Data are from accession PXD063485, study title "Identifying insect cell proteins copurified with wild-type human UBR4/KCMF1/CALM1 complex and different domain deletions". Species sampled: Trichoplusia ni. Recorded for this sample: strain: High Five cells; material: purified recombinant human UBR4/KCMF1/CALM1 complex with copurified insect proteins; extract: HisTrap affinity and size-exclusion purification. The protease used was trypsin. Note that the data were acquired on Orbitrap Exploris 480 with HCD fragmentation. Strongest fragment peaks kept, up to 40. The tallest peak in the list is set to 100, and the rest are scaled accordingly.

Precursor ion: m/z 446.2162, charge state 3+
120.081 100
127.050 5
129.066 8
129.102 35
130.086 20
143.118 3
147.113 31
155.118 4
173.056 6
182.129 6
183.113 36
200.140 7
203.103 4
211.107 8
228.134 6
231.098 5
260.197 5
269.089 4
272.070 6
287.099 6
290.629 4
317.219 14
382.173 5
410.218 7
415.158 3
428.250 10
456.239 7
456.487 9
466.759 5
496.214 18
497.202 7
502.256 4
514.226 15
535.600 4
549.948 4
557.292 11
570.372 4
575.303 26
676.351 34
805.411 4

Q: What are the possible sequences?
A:
1. QVGDNFTEEGLK [99%]

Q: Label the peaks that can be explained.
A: y1 (147.113), y2 (260.197), y3 (317.219), y5 (575.303), y6 (676.351), b2 (228.134), b5 (514.226), y1-H2O (129.102), y1-NH3 (130.086), y4-H2O (428.250), y5-H2O (557.292), y7-H2O (805.411), b2-NH3 (211.107), b4-H2O (382.173), b5-H2O (496.214), b5-NH3 (497.202), a2 (200.140), int GD (173.056), int TE-CO (203.103), int TE (231.098), int GDN (287.099), imm(F) (120.081)

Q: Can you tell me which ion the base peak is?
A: Ion: imm(F). m/z: 120.081. Corresponds to the immonium ion of phenylalanine.